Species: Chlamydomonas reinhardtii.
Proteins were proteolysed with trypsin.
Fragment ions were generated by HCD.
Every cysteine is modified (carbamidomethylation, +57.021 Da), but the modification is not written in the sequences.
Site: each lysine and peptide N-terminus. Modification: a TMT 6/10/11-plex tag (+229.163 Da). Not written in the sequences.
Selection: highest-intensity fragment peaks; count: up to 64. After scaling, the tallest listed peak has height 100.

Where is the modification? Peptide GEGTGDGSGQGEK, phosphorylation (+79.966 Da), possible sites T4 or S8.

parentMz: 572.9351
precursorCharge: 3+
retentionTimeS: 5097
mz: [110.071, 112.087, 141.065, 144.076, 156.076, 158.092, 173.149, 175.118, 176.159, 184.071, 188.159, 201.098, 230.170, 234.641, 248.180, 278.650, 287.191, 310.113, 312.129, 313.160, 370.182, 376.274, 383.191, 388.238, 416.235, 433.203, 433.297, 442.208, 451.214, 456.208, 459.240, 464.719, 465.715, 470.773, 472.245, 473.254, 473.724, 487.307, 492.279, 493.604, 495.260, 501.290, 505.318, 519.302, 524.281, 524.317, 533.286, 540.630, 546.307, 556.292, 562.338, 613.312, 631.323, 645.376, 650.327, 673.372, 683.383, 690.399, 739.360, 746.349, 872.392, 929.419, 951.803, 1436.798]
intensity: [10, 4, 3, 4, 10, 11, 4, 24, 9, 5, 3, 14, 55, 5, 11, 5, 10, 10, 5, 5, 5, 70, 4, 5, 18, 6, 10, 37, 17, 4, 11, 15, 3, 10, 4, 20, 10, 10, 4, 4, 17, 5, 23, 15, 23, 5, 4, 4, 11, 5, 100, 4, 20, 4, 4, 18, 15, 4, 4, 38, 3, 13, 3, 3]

So it is S8: GEGTGDGS[Phospho]GQGEK. Supporting ion data: b5 at 631.323 and b6 at 746.349. Fit: S8, not T4.

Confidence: very high, 99%
Matched peaks:
230.17  intact tag
287.19  b1
376.27  y1
388.24  a2
416.24  b2
473.25  b3
487.31  y2-H2O
505.32  y2
556.29  b4-H2O
562.34  y3
613.31  b5-H2O
631.32  b5
673.37  y4-NH3
690.40  y4
746.35  b6
872.39  b8-H3PO4
929.42  b9-H3PO4